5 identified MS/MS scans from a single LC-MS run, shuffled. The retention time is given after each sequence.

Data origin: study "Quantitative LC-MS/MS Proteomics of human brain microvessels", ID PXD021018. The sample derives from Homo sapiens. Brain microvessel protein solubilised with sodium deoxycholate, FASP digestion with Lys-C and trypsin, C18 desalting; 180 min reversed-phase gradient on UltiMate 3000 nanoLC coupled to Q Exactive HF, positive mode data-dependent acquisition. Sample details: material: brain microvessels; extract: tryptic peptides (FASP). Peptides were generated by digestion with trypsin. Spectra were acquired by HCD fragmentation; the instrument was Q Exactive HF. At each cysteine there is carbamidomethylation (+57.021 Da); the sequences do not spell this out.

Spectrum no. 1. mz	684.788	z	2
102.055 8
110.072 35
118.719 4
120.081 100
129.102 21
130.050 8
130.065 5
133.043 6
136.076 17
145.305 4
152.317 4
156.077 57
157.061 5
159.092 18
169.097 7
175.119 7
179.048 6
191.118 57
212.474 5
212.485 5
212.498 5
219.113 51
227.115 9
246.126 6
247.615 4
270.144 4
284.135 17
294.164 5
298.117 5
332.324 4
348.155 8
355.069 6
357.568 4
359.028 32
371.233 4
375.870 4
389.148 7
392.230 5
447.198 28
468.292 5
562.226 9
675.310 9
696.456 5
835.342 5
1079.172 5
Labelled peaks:
102.06	immonium E
110.07	immonium H
120.08	immonium F
133.04	immonium C(cam)
136.08	immonium Y
156.08	y1
159.09	immonium W
191.12	a2
219.11	b2
227.12	y2
284.14	y3
348.16	b3
389.15	internal-CLD
447.20	y4
562.23	y5
675.31	y6
835.34	y7
Best candidate: FAEWCLDYGAH, confident
Recorded at 113.9 min

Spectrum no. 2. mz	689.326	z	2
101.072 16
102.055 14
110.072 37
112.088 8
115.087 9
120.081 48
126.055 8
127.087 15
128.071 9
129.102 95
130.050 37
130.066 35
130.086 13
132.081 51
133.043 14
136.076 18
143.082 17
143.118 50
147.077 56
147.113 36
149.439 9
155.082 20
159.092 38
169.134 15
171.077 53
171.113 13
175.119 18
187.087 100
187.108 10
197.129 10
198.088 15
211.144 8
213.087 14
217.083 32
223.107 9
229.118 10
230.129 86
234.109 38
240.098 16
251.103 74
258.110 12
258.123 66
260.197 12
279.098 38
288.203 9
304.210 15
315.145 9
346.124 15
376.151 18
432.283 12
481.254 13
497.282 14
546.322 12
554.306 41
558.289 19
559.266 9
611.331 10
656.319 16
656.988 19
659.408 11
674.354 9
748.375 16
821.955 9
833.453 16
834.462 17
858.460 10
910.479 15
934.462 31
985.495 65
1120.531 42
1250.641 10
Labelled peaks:
102.06	immonium E
129.10	y1-H2O
130.09	y1-NH3
133.04	immonium C(cam)
147.11	y1
159.09	immonium W
230.13	a2
258.12	b2
260.20	y2
315.15	b3
432.28	y4
546.32	y5
659.41	y6
934.46	y8
1120.53	y10
Best candidate: AWGECDLNTALK, confident
Recorded at 80.7 min

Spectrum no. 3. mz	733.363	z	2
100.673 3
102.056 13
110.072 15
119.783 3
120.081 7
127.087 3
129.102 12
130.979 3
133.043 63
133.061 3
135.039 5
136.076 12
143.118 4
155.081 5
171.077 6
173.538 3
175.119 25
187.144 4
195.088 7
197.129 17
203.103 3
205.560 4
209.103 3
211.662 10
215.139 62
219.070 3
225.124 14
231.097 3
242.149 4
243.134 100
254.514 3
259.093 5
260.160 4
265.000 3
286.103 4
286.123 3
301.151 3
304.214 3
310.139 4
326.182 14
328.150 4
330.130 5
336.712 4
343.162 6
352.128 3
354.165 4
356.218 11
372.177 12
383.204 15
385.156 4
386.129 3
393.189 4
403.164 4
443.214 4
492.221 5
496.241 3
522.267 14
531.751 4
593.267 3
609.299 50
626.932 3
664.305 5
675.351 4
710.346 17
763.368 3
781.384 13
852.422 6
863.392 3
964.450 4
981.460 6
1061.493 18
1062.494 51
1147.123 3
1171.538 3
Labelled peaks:
102.06	immonium E
110.07	immonium H
195.09	internal-GH
209.10	internal-HA
215.14	a2
225.12	b2-H2O
231.10	internal-EE-CO
243.13	b2
259.09	internal-EE
310.14	internal-TPE-H2O
326.18	y3
328.15	internal-TPE
330.13	internal-EEA
354.17	internal-ELE-H2O
356.22	b3
372.18	internal-ELE
383.20	y4
443.21	internal-LEEA
492.22	internal-PEGHA
609.30	y6
710.35	y7
763.37	y8-H2O
781.38	y8
852.42	y9
981.46	y10
Best candidate: LELEEAATPEGHAV, confident
Recorded at 65.4 min

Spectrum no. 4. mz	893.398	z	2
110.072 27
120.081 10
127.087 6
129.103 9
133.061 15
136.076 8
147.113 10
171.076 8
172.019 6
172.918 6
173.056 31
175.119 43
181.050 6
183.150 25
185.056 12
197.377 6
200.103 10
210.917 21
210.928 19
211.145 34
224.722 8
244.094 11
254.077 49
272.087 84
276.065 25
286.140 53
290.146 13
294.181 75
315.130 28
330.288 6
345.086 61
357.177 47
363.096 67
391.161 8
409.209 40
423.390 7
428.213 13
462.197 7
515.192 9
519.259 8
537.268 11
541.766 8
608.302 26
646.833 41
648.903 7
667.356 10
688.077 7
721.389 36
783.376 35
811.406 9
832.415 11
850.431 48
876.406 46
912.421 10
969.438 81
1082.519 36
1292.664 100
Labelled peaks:
110.07	immonium H
175.12	y1
276.07	b2
290.15	y2
345.09	b3-H2O
357.18	internal-QVE
363.10	b3
541.77	y9 2+
646.83	y11 2+
783.38	y6
912.42	y7
969.44	y8
1082.52	y9
1292.66	y11
Best candidate: DCSMPLIGEHQVEDR, confident
Recorded at 63.6 min

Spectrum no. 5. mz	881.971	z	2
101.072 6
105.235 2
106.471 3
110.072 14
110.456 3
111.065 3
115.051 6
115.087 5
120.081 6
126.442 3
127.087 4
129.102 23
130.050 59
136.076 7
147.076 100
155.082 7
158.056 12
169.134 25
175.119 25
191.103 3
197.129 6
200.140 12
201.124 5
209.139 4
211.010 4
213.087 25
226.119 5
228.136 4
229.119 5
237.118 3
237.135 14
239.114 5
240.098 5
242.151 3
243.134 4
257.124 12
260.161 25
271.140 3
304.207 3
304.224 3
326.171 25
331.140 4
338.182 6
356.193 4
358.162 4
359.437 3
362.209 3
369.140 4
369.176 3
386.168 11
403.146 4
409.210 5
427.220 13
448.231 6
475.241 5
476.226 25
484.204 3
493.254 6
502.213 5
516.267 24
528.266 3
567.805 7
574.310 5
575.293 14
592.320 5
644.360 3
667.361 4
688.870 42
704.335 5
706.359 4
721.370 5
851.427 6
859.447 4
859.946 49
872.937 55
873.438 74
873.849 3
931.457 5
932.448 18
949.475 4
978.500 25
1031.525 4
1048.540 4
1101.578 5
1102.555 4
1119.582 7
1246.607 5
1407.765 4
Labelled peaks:
101.07	a1
110.07	immonium H
191.10	y2
239.11	b2-H2O
240.10	b2-NH3
257.12	b2
326.17	internal-PDL
338.18	b3-H2O
356.19	b3
358.16	internal-ELD
427.22	internal-PDLT
475.24	b8 2+
476.23	b4-NH3
493.25	b4
516.27	y5
574.31	b5-H2O
575.29	b5-NH3
592.32	b5
644.36	y6
704.34	b6-NH3
721.37	b6
931.46	b8-H2O
932.45	b8-NH3
949.48	b8
1031.53	b9-NH3
1048.54	b9
1101.58	b10-H2O
1102.56	b10-NH3
1119.58	b10
Best candidate: QQVHVELDVAKPDLTA, confident
Recorded at 84.6 min